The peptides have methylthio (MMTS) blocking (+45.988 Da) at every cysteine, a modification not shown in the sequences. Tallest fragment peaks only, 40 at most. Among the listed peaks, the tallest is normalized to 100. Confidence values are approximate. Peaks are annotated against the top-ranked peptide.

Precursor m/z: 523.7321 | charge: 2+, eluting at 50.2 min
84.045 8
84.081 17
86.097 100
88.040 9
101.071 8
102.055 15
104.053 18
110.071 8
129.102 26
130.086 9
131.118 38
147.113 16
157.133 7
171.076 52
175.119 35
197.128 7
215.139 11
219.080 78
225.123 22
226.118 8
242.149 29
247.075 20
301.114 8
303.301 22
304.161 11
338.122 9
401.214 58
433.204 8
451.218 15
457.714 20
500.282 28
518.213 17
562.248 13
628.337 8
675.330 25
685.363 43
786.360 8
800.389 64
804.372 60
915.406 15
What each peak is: 175.119 y1 +R; 304.161 y2 +E; 401.214 y3 +P; 500.282 y4 +V; 628.337 y5 +Q; 685.363 y6 +G; 800.389 y7 +D; 247.075 b2 +DM; 88.040 a1; 219.080 a2; 197.128 internal VP; 301.114 internal DGQ; 84.045 E-18 immonium; 101.071 Q immonium; 102.055 E immonium; 104.053 M immonium
Potential peptides:
1. DMDGQVPER: 99%
Modified residues: none
Formula: C41H67N13O17S
Intensity explained: 43%
Bonds covered: 7 of 8
Observed mass: 1045.450 Da

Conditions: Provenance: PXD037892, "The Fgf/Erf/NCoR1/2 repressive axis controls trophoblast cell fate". The sample is from Mus musculus. Recorded for this sample: strain: TSGFP trophoblast stem cell line; material: trophoblast stem cells; genotype: Tbl1x-3xFlag overexpression; treatment: PD0325901; dose: 3 µM; extract: anti-FLAG co-immunoprecipitation of nuclear extract, on-bead digest; method: Q Exactive HF. The proteins underwent trypsin digestion. These are HCD spectra.